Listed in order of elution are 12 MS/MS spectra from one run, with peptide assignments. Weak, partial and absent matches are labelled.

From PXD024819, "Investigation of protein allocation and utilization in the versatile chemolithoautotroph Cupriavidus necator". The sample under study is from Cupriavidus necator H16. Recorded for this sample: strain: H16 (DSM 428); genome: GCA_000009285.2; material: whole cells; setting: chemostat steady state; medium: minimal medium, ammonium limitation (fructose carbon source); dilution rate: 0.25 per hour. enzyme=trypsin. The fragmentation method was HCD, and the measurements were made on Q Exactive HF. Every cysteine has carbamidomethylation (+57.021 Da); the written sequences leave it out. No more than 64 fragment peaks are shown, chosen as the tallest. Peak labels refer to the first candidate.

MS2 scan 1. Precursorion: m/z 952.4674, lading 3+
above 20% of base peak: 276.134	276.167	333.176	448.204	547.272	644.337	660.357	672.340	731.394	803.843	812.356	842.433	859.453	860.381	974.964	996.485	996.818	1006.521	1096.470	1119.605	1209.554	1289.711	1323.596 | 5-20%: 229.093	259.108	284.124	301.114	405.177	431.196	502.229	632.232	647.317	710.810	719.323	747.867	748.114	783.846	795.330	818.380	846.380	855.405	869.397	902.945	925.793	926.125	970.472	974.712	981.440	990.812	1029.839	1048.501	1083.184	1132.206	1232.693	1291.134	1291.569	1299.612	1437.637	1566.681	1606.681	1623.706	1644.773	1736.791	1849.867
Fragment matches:
y3 +GEK	333.176
y4 +N[+0.9840]	448.204
y5 +V	547.272
y6 +L	660.357
y7 +A	731.394
y8 +Q	859.453
y9 +F	1006.521
y10 +L	1119.605
y11 +L	1232.693
y12 +G	1289.711
b2 +FQ	276.134
b3 +E	405.177
b6 +QER	818.380
b7 +Y	981.440
b8 +D	1096.470
b9 +I	1209.554
b10 +N	1323.596
b11 +N	1437.637
b11++	719.323
b12 +E	1566.681
b12++	783.846
b13 +G	1623.706
b13++	812.356
b14 +L	1736.791
b15 +L	1849.867
y8-NH3	842.433
b2-NH3	259.108
b11-NH3++	710.810
b13-NH3	1606.681
b13-NH3++	803.843
b14-NH3++	860.381
int(NN)	229.093
int(NEG)	301.114
Shortlist:
  FQEQERYDINNEGLLFQALVN[+0.9840]GEK	0.99
Modifications: deamidation on N21 | Formula: C126H191N33O43 | Calculated mass: 2854.3774 Da | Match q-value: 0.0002 | Protein match: DUF1488 domain-containing protein (H16_A1365, Q0KBX0) | Observed mass: 2854.380 Da

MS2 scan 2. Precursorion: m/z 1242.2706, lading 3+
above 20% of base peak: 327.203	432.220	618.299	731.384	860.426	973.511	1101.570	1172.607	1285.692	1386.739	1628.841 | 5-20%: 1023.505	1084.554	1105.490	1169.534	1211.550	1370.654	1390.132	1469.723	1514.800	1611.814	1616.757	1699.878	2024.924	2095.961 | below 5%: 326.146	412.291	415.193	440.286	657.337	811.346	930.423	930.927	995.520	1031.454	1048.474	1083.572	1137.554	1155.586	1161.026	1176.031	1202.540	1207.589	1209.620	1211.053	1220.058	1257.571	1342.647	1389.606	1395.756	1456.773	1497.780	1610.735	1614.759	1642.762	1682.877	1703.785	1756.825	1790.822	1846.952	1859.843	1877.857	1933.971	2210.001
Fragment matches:
y3 +QER	432.220
y4 +W	618.299
y5 +L	731.384
y6 +E	860.426
y7 +I	973.511
y8 +Q	1101.570
y9 +A	1172.607
y10 +I	1285.692
y11 +T	1386.739
y12 +Q	1514.800
y13 +N	1628.841
y14 +A	1699.878
y15 +F	1846.952
y16 +S	1933.971
y29++	1642.762
b3 +LVN	327.203
b4 +L	440.286
b6 +GC	657.337
b10	1023.505
b12 +PS	1207.589
b13 +Y	1370.654
b14 +V	1469.723
b15 +M[+15.9949]	1616.757
b16 +S	1703.785
b17 +S	1790.822
b18 +S	1877.857
b19 +F	2024.924
b20 +A	2095.961
b20++	1048.474
b21 +N	2210.001
b22++ +Q	1169.534
b23++ +T	1220.058
y3-NH3	415.193
y9-NH3	1155.586
y12-NH3	1497.780
y13-NH3	1611.814
y23-NH3++	1342.647
b18-H2O	1859.843
b18-H2O++	930.423
b22-NH3++	1161.026
b23-H2O++	1211.053
b23-NH3++	1211.550
a4	412.291
b18-H2O++ isotope	930.927
Shortlist:
  LVNLGCATGHPSYVM[+15.9949]SSSFANQTIAQIELWQER picked at isotope +1	0.99
Modifications: oxidation on M15 | Formula: C162H251N45O52S2 | Calculated mass: 3722.7821 Da | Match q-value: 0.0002 | Protein match: Adenosylhomocysteinase (ahcY, Q0KF25) | Observed mass: 3723.790 Da (M+1 peak)

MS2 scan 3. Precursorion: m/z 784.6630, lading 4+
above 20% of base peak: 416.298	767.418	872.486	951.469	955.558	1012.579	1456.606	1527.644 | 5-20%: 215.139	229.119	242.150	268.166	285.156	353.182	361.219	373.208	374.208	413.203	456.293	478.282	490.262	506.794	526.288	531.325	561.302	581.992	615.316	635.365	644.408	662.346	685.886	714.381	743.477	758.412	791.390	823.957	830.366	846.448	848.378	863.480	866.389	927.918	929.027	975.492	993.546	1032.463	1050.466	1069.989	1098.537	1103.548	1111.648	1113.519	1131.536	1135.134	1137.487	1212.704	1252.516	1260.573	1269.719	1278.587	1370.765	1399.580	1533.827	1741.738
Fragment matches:
y3 +IRK	416.298
y4 +D	531.325
y5 +I	644.408
y6 +V	743.477
y8 +PD	955.558
y8++	478.282
y9 +G	1012.579
y9++	506.794
y10 +V	1111.648
y11 +T	1212.704
y12 +G	1269.719
y12++	635.365
y13 +T	1370.765
y13++	685.886
y14 +Y	1533.827
y14++	767.418
y15++ +I	823.957
y16++ +P	872.486
y16+++	581.992
y17++ +L	929.027
y18++ +E	993.546
y21++ +PSV	1135.134
b4	373.208
b9	866.389
b11 +PS	1050.466
b13 +VE	1278.587
y14-H2O++	758.412
y16-H2O++	863.480
b3-H2O	268.166
b9-H2O	848.378
b11-H2O	1032.463
b12-H2O	1131.536
b13-H2O	1260.573
int(TL)	215.139
int(VE)	229.119
int(PIY)	374.208
int(PSVE)	413.203
int(PSVEL)	526.288
Shortlist:
  ATLSFSDGSPSVELPIYTGTVGPDVIDIRK picked at isotope +1	0.99
Modifications: none | Formula: C140H224N34O47 | Calculated mass: 3133.6183 Da | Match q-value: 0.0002 | Protein match: Citrate synthase (cisY, Q0K8G2) | Observed mass: 3134.623 Da (M+1 peak)

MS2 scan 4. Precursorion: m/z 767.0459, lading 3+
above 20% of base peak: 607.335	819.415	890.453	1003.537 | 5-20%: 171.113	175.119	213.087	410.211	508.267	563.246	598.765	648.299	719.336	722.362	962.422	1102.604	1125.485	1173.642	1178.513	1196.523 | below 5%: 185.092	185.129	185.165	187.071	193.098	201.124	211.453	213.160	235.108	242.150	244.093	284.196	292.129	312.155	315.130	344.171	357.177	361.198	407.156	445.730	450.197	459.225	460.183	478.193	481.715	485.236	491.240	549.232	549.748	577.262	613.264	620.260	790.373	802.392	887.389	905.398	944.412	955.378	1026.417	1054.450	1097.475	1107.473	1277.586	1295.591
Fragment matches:
y1 +R	175.119
y2 +W	361.198
y3 +F	508.267
y4 +V	607.335
y5 +D	722.362
y6 +P	819.415
y6++	410.211
y7 +A	890.453
y7++	445.730
y8 +L	1003.537
y9 +V	1102.604
y10 +A	1173.642
b2 +AV	171.113
b3 +A	242.150
b4 +D	357.177
b5 +Q	485.236
b6 +Y	648.299
b7 +A	719.336
b8 +A	790.373
b9 +D	905.398
b10 +G	962.422
b11 +Y	1125.485
b12 +A	1196.523
b13 +V	1295.591
y2-NH3	344.171
y3-NH3	491.240
y6-NH3	802.392
b9-H2O	887.389
b10-H2O	944.412
b11-H2O	1107.473
b12-H2O	1178.513
b13-H2O	1277.586
int(PD-CO)	185.092
int(LA)	185.129
int(VL-CO)	185.165
int(AD)	187.071
int(PD)	213.087
int(VL)	213.160
int(YA)	235.108
int(DQ)	244.093
int(AVL)	284.196
int(QY)	292.129
int(PDV)	312.155
int(ADQ)	315.130
int(DQY)	407.156
int(PDVF)	459.225
int(ADQY)	478.193
Shortlist:
  AVADQYAADGYAVLAPDVFWR picked at isotope +1	0.99
Modifications: none | Formula: C107H152N26O31 | Calculated mass: 2297.1117 Da | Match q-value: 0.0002 | Protein match: Dienelactone hydrolase family protein (H16_B0175, Q0K4U8) | Observed mass: 2298.116 Da (M+1 peak)

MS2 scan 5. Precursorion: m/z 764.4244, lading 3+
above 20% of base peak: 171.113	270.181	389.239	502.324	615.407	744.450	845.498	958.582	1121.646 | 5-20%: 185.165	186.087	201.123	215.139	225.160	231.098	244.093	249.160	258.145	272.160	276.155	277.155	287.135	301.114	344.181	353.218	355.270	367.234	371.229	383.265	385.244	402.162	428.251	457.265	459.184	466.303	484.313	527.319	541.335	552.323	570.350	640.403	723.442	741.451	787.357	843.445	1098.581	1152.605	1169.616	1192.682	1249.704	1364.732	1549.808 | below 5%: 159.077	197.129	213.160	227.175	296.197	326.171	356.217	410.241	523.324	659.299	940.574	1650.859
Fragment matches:
y2 +EK	276.155
y3 +L	389.239
y4 +L	502.324
y5 +L	615.407
y6 +E	744.450
y7 +T	845.498
y8 +L	958.582
y9 +Y	1121.646
y10 +A	1192.682
y11 +G	1249.704
y12 +D	1364.732
y14 +GQ	1549.808
y15 +T	1650.859
b2 +VA	171.113
b3 +V	270.181
b4 +I	383.265
b5 +T	484.313
b6 +G	541.335
b7 +V	640.403
b8 +T	741.451
b12	1098.581
b13 +A	1169.616
y2-H2O	258.145
y3-H2O	371.229
y8-H2O	940.574
y9-H2O++	552.323
b5-H2O	466.303
b6-H2O	523.324
b8-H2O	723.442
a4	355.270
int(TG)	159.077
int(VI-CO)	185.165
int(GQ)	186.087
int(IT-H2O)	197.129
int(VT)	201.123
int(VI)	213.160
int(IT)	215.139
int(LL)	227.175
int(TE)	231.098
int(QD)	244.093
int(YL-CO)	249.160
int(ITG)	272.160
int(YL)	277.155
int(TGQ)	287.135
int(GQD)	301.114
int(LTE-H2O)	326.171
int(LTE)	344.181
int(ELL)	356.217
int(AVIT)	385.244
int(TGQD)	402.162
int(LTEL)	457.265
Shortlist:
  VAVITGVTGQDGAYLTELLLEK picked at isotope +1	0.99
Modifications: none | Formula: C103H172N24O34 | Calculated mass: 2289.2468 Da | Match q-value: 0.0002 | Protein match: GDP-mannose 4,6-dehydratase (gmd, Q0K7P5) | Observed mass: 2290.251 Da (M+1 peak)

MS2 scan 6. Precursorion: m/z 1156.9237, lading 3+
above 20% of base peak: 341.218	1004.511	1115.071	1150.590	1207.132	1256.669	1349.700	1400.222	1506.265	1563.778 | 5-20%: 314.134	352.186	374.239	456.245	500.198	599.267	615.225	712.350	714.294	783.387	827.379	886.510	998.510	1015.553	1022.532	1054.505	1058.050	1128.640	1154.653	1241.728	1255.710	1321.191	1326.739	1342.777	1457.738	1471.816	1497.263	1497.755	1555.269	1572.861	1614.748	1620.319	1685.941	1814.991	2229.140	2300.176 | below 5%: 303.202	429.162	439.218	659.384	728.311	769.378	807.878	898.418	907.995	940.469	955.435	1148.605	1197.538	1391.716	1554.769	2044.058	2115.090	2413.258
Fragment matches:
y3 +GVK	303.202
y4 +A	374.239
y6 +RE	659.384
y8 +NL	886.510
y9 +E	1015.553
y10 +L	1128.640
y11 +L	1241.728
y12 +T	1342.777
y13 +E	1471.816
y14 +T	1572.861
y15 +L	1685.941
y16 +E	1814.991
y16++	907.995
y18 +ND	2044.058
y18++	1022.532
y19 +A	2115.090
y19++	1058.050
y20 +N	2229.140
y20++	1115.071
y21 +A	2300.176
y21++	1150.590
y22 +I	2413.258
y22++	1207.132
y23++ +V	1256.669
y24++ +E	1321.191
y25++ +G	1349.700
y26++ +T	1400.222
y27++ +D	1457.738
y28++ +P	1506.265
y29++ +D	1563.778
y30++ +I	1620.319
b3 +NII	341.218
b4 +D	456.245
b7 +PDT	769.378
b9 +GE	955.435
b10 +V	1054.505
y26-NH3++	1391.716
y28-H2O++	1497.263
y28-NH3++	1497.755
y29-H2O++	1554.769
y29-NH3++	1555.269
b4-NH3	439.218
int(PDT)	314.134
int(DPDT)	429.162
int(PDTGE)	500.198
int(PDTGEV)	599.267
Shortlist:
  NIIDPDTGEVIANANDELTETLLENLREAGVK picked at isotope +2	0.99
Modifications: none | Formula: C147H244N40O56 | Calculated mass: 3465.7475 Da | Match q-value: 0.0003 | Protein match: DNA-directed RNA polymerase subunit beta (rpoB, Q0K606) | Observed mass: 3467.749 Da (M+2 peak)

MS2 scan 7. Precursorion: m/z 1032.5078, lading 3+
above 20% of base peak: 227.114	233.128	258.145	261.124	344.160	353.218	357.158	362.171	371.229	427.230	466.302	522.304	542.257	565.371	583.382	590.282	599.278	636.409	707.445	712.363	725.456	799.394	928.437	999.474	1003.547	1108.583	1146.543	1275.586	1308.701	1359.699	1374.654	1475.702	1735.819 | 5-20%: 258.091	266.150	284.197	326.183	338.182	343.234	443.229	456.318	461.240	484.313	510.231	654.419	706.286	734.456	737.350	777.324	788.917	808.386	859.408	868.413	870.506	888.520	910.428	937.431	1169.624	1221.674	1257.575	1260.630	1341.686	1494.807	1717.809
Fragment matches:
y2 +HA	227.114
y3 +V	326.183
y4 +T	427.230
y5 +D	542.257
y6 +G	599.278
y7 +L	712.363
y8 +S	799.394
y9 +E	928.437
y10 +A	999.474
y11 +F	1146.543
y12 +E	1275.586
y13 +V	1374.654
y14 +T	1475.702
y16 +PY	1735.819
y16++	868.413
b3 +SIG	258.145
b4 +I	371.229
b5 +L	484.313
b6 +V	583.382
b7 +A	654.419
b8 +A	725.456
b9 +Y	888.520
b10 +D	1003.547
b12 +PC	1260.630
b13 +V	1359.699
y9-H2O	910.428
y12-H2O	1257.575
y16-H2O	1717.809
y16-H2O++	859.408
b4-H2O	353.218
b5-H2O	466.302
b6-H2O	565.371
b7-H2O	636.409
b8-H2O	707.445
b9-H2O	870.506
b13-H2O	1341.686
a4	343.234
a5	456.318
int(PY-CO)	233.128
int(PC)	258.091
int(PY)	261.124
int(IGI)	284.197
int(TVH)	338.182
int(PYT-H2O)	344.160
int(PCV)	357.158
int(PYT)	362.171
int(VPYT)	461.240
int(PYTVE)	590.282
int(PYTVEF)	737.350
Shortlist:
  SIGILVAAYDPCVPYTVEFAESLGDTVHA picked at isotope +1	0.99
Modifications: only the fixed ones | Formula: C140H212N32O45S | Calculated mass: 3093.5005 Da | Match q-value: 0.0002 | Protein match: Hydrogenase expression/formation protein HoxV (hoxV, P31914) | Observed mass: 3094.502 Da (M+1 peak)

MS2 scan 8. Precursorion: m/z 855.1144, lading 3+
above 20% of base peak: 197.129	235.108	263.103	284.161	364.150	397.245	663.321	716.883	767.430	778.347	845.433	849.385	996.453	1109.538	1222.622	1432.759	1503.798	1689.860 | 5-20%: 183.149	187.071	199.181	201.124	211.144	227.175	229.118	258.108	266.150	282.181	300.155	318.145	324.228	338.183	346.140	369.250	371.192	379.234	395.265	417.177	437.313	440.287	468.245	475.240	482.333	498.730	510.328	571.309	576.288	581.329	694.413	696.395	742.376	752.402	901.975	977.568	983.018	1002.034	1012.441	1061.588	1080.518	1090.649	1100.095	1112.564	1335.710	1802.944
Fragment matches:
y2 +YR	338.183
y3 +H	475.240
y4 +T	576.288
y5 +S	663.321
y6 +D	778.347
y7 +A	849.385
y8 +F	996.453
y8++	498.730
y9 +L	1109.538
y10 +I	1222.622
y11 +L	1335.710
y12 +P	1432.759
y12++	716.883
y13 +A	1503.798
y13++	752.402
y15 +GE	1689.860
y15++	845.433
y16 +L	1802.944
y16++	901.975
y18++ +SL	1002.034
y20++ +PV	1100.095
b2 +DF	263.103
b3 +T	364.150
b3-H2O	346.140
b7-H2O	742.376
b11-H2O	1112.564
a2	235.108
int(PL-CO)	183.149
int(GE)	187.071
int(PV)	197.129
int(LL-CO)	199.181
int(SL)	201.124
int(PL)	211.144
int(LL)	227.175
int(GEA)	258.108
int(PVS-H2O)	266.150
int(APL)	282.181
int(PVS)	284.161
int(LGE)	300.155
int(PLI)	324.228
int(LGEA)	371.192
int(APLI)	395.265
int(PVSL)	397.245
int(PLIL)	437.313
int(PVSLL)	510.328
Shortlist:
  DFTPVSLLGEAPLILFADSTHYR picked at isotope +1	0.99
Modifications: none | Formula: C119H180N28O35 | Calculated mass: 2561.3166 Da | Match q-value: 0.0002 | Protein match: Probable extra-cytoplasmic solute receptor (H16_B0302, Q0K4H2) | Observed mass: 2562.321 Da (M+1 peak)

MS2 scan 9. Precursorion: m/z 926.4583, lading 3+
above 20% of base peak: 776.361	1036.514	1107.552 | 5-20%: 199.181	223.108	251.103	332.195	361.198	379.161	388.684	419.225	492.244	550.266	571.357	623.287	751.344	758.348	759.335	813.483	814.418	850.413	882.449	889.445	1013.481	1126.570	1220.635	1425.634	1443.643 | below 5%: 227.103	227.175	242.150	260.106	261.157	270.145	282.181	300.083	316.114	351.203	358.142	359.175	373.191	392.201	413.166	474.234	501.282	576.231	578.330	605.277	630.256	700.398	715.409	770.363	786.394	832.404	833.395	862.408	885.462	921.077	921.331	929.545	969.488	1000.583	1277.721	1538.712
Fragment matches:
y2 +NK	261.157
y3 +A	332.195
y4 +S	419.225
y5 +M	550.266
y7 +PE	776.361
y7++	388.684
y8 +I	889.445
y9 +F	1036.514
y10 +A	1107.552
y11 +L	1220.635
y16++	882.449
b2 +SY	251.103
b3 +Q	379.161
b4 +L	492.244
b5 +M	623.287
b6 +Q	751.344
b7 +V	850.413
b8 +Y	1013.481
b9 +L	1126.570
b12 +DDS	1443.643
y7-H2O	758.348
y7-NH3	759.335
b4-H2O	474.234
b5-H2O	605.277
b7-H2O	832.404
b7-NH3	833.395
b12-H2O	1425.634
b13-H2O	1538.712
a2	223.108
int(LL-CO)	199.181
int(PE)	227.103
int(LL)	227.175
int(QL)	242.150
int(MQ)	260.106
int(PEM)	358.142
int(MQV)	359.175
int(QLM)	373.191
int(PEMSAN)	630.256
Shortlist:
  SYQLMQVYLDDSLLAFIPEMSANK picked at isotope +1	0.99
Modifications: none | Formula: C125H194N28O39S2 | Calculated mass: 2775.3499 Da | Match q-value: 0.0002 | Protein match: Cell division protein ZapD (zapD, Q0K6N8) | Observed mass: 2776.353 Da (M+1 peak)

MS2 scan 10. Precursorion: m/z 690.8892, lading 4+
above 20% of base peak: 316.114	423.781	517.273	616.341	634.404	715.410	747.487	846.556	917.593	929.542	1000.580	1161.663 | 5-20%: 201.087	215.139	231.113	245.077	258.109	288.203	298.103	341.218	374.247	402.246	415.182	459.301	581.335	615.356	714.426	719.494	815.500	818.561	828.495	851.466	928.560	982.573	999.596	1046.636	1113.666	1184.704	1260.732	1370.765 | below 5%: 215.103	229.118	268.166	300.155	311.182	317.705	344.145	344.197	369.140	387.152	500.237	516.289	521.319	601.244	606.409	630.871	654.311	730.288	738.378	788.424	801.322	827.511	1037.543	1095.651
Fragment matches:
y6	715.410
y7 +L	828.495
b5	616.341
a2	215.139
Shortlist:
  LEPYLLATAARNPHVADVLVEIAQR picked at isotope +1	0.45
Observed mass: 2759.528 Da (M+1 peak)

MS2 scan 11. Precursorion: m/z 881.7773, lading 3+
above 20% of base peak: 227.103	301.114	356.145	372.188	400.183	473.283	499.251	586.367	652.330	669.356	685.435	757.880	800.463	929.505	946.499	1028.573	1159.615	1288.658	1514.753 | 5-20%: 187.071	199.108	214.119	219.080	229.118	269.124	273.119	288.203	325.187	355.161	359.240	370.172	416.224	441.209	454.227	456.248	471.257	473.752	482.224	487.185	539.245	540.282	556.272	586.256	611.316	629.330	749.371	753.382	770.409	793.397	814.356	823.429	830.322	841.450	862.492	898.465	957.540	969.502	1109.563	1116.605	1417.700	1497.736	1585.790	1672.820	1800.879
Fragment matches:
y2 +LR	288.203
y3 +A	359.240
y4 +N	473.283
y5 +I	586.367
y6 +V	685.435
y7 +D	800.463
y8 +E	929.505
y9 +V	1028.573
y10 +M	1159.615
y11 +E	1288.658
y12 +E	1417.700
y13 +P	1514.753
y13++	757.880
y14 +A	1585.790
y14++	793.397
y15 +S	1672.820
y17 +GA	1800.879
b2 +DA	187.071
b3 +N	301.114
b4 +V	400.183
b5 +V	499.251
b6 +G	556.272
b7 +I	669.356
b8 +T	770.409
b10 +AG	898.465
b11 +A	969.502
y13-NH3	1497.736
y13-NH3++	749.371
b5-NH3	482.224
b6-NH3	539.245
b7-NH3	652.330
b8-NH3	753.382
b9-H2O	823.429
b13-H2O	1109.563
a3	273.119
a4	372.188
a5	471.257
int(PE-CO)	199.108
int(NV)	214.119
int(PE)	227.103
int(VE)	229.118
int(PEE)	356.145
int(PEEM)	487.185
int(PEEMV)	586.256
Shortlist:
  DANVVGITAGASAPEEMVEDVINALR picked at isotope +2	0.99
Modifications: none | Formula: C111H185N31O41S | Calculated mass: 2640.3065 Da | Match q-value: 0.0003 | Protein match: 4-hydroxy-3-methylbut-2-enyl diphosphate reductase (ispH, Q0JZ73) | Observed mass: 2642.310 Da (M+2 peak)

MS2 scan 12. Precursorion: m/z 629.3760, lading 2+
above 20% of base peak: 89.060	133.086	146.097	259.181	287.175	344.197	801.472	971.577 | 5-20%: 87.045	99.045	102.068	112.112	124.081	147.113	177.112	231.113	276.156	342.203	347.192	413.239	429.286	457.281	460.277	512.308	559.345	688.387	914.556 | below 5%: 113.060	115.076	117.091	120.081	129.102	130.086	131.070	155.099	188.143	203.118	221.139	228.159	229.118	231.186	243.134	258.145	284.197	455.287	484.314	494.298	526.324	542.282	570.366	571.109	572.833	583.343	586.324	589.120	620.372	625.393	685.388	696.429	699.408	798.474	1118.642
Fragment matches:
y1 +K	147.113
y2 +E	276.156
y3 +A	347.192
y4 +I	460.277
y5 +V	559.345
y6 +E	688.387
y7 +L	801.472
y8 +L	914.556
y9 +G	971.577
y10 +F	1118.642
b2 +[+26.0157]-LF	287.175
b3 +G	344.197
b4 +L	457.281
b5 +L	570.366
b6 +E	699.408
b7 +V	798.474
y1-H2O	129.102
y1-NH3	130.086
y2-H2O	258.145
a1	112.112
a2	259.181
a4	429.286
parent-H2O++	620.372
int(EV)	229.118
int(LE)	243.134
int(GLL)	284.197
int(LEV)	342.203
int(GLLE)	413.239
int(LLEV)	455.287
immonium F	120.081
Shortlist:
  [+26.0157]-LFGLLEVIAEK	0.85
Modifications: an acetaldehyde adduct on the N-terminus | Calculated mass: 1256.7380 Da | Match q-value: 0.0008 | Protein match: IclR family transcriptional regulator (H16_B1889, Q0K003) | Observed mass: 1256.737 Da